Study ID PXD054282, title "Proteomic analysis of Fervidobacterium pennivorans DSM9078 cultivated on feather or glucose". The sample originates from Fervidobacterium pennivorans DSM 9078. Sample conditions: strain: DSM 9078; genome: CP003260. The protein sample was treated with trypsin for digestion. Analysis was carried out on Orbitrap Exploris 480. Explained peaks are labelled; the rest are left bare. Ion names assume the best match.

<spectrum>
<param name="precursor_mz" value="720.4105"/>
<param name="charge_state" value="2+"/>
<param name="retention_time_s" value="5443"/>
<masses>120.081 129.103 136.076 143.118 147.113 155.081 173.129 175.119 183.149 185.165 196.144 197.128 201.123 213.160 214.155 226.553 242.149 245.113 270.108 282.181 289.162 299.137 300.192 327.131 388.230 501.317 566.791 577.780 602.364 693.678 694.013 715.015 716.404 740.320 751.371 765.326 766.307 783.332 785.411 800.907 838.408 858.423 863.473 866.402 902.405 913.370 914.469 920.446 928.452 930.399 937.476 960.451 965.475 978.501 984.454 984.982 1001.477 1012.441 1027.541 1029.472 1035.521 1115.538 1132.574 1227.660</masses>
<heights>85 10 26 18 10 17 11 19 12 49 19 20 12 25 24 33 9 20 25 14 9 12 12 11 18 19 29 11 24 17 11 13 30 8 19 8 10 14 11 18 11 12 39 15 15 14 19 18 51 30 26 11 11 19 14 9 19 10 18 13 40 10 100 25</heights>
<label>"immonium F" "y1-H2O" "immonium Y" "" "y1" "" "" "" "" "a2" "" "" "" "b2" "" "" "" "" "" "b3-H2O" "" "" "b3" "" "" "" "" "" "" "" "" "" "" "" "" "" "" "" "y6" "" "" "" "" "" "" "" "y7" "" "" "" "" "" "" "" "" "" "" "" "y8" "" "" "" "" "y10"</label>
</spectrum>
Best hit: LVSLLENTFYIK (almost certain)
Modified residues: none | Calculated monoisotopic mass: 1438.8072 Da | Precursor error: -0.5 ppm | Share of listed intensity explained: 23% | Bonds covered: 6 of 11 | Protein match: histidine kinase (Ferpe_1328, H9UD12) | Position in protein: 168-179 | Taxon: Fervidobacterium pennivorans